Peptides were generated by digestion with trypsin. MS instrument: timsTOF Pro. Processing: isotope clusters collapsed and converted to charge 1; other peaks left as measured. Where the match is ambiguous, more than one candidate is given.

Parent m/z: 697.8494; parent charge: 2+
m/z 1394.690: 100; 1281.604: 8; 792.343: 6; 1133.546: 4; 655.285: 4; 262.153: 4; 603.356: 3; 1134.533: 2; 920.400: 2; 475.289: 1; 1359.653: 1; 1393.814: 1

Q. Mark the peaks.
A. 262.153 y2+; 655.285 y5+; 792.343 y6+; 920.400 y7+; 1134.533 y8+; 1281.604 y9+; 475.289 b3+; 603.356 b4+; 1133.546 b8+; 1394.690 precursor+

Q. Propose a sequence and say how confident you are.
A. {"IFK(hib)QHFMDSR": "90%"}

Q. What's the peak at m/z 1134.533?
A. It is y8+ at m/z 1134.533: the last 8 residues (KQHFMDSR), charge 1+.

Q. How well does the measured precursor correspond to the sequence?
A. With a calculated m/z of 697.8479, the error comes to +2.1 ppm.